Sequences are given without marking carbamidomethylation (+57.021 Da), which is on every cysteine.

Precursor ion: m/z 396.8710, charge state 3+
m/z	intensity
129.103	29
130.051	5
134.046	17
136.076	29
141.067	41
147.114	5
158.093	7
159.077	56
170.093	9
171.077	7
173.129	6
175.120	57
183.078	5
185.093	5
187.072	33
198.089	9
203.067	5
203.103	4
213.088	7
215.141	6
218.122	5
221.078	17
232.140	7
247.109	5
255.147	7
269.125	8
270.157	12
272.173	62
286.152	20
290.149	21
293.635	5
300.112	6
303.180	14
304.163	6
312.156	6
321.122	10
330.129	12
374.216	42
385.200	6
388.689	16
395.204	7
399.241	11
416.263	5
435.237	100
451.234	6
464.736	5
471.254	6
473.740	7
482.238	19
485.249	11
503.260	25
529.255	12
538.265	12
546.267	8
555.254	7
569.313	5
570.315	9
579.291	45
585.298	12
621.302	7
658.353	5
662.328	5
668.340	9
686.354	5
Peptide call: LERQ[Deamidated]GTEAQR, probability 0.90
Modifications: deamidation on Q4
Elemental formula: C47H81N17O19
Monoisotopic mass: 1187.5895 Da
Matched intensity: 27%
Bond coverage: 8 of 9
Protein: Filensin (BFSP1, Q12934)
Species: Homo sapiens
Residues the ladder does not order: Q4-G5
Peaks accounted for: 158.093 is y1-NH3, 175.120 is y1, 215.141 is a2, 286.152 is y2-NH3, 303.180 is y2, 374.216 is y3, 399.241 is b3, 464.736 is y8-H2O²⁺, 473.740 is y8²⁺, 485.249 is y4-H2O, 503.260 is y4, 529.255 is y9-H2O²⁺, 538.265 is y9²⁺, 585.298 is b5, 658.353 is a6, 668.340 is b6-H2O, 686.354 is b6

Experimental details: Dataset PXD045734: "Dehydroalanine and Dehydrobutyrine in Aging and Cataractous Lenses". The sample was sourced from Homo sapiens. Sample conditions: material: lens fiber cells; extract: urea-insoluble fraction; lens region: inner nucleus. Protein digestion was performed with trypsin. MS2 spectra: HCD, acquired on Q Exactive.